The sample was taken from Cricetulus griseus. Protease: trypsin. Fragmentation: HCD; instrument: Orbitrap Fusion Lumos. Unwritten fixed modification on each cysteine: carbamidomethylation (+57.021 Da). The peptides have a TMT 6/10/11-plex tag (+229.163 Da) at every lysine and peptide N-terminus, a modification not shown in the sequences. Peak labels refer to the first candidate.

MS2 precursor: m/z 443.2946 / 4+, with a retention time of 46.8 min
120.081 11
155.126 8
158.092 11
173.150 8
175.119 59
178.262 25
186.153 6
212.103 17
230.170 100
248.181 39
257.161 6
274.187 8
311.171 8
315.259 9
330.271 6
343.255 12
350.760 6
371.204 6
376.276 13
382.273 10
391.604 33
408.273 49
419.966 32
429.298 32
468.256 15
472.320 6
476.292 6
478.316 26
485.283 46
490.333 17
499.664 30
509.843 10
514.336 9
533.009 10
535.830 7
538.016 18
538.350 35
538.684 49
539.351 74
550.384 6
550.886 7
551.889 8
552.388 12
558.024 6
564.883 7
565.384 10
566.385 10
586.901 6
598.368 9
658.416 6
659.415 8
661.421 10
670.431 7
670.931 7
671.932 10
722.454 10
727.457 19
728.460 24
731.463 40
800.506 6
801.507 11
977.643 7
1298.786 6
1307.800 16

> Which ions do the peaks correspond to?
y1 at 175.119 | y2 at 274.187 | y4 at 485.283 | y5 at 598.368 | y6 2+ at 478.316 | y7 2+ at 535.830 | b1 at 343.255 | b2 2+ at 350.760 | b3 2+ at 408.273 | b4 2+ at 586.901 | b4 3+ at 391.604 | b5 3+ at 429.298 | b7 3+ at 499.664 | y1-NH3 at 158.092 | y2-NH3 at 257.161 | y3-NH3 at 371.204 | y4-NH3 at 468.256 | a1 at 315.259 | int(PNV) at 311.171 | tag ion at 230.170

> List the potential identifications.
* LKDKIPNVR | 99%

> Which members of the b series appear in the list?
b1, b2, b3, b4, b5 and b7.

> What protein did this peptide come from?
Condensin complex subunit 3 isoform X1 (Ncapg, A0A9J7EZH4), residues 150 to 158; it is shared, with other genes numbering 3.

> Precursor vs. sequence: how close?
With a calculated m/z of 443.2947, the error comes to -0.2 ppm.

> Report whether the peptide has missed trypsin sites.
2 missed, following K2 and K4.